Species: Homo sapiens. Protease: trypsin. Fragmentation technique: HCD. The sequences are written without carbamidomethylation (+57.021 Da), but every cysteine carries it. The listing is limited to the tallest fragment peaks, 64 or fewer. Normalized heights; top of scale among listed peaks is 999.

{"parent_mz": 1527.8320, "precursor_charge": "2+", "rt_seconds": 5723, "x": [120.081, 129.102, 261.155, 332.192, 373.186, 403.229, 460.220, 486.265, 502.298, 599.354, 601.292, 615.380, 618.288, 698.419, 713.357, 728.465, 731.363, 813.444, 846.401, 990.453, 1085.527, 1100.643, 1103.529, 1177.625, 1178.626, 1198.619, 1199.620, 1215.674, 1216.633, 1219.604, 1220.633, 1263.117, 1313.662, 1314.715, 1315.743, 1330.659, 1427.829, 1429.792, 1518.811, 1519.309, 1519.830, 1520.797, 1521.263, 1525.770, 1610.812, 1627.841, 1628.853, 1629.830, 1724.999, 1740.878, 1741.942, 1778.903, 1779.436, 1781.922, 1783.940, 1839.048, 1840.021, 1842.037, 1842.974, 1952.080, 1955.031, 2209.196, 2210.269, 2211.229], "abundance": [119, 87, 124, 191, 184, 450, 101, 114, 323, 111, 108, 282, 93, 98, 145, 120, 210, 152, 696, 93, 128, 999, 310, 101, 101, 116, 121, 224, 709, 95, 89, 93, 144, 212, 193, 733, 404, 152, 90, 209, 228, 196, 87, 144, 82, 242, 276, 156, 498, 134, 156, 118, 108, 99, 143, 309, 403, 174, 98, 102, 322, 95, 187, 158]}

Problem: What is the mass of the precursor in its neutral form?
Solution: Mass (neutral) 3053.649 Da, computed as (m/z − 1.00728) × 2.

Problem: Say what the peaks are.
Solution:
mz,ion
261.155,y2+ +NK
332.192,y3+ +A
403.229,y4+ +A
502.298,y5+ +V
615.380,y6+ +L
728.465,y7+ +I
1100.643,y10+ +PFQ
1215.674,y11+ +D
1427.829,y13+ +IV
1724.999,y16+ +PTV
1839.048,y17+ +N
460.220,b4+
618.288,b6+ +GT
731.363,b7+ +I
846.401,b8+ +D
990.453,b10+ +GS
1103.529,b11+ +L
1216.633,b12+ +I
1330.659,b13+ +N
1627.841,b16+ +PTV
1840.021,b18+ +IV
1955.031,b19+ +D
1220.633,b23++
129.102,y1-H2O+
713.357,b7-H2O+
1085.527,b11-H2O+
1198.619,b12-H2O+
1199.620,b12-NH3+
1313.662,b13-NH3+
1610.812,b16-NH3+
1518.811,precursor-H2O++
1519.309,precursor-NH3++
373.186,internal PFQ
599.354,internal PFQIL
698.419,internal PFQILV
120.081,F immonium
1628.853,b16+ isotope

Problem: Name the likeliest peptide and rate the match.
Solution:
* KAMEGTIDGSLINPTVIVDPFQILVAANK, very strong, 99%

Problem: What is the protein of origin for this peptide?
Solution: EKC/KEOPS complex subunit TPRKB (TPRKB, Q9Y3C4), residues 32 to 60.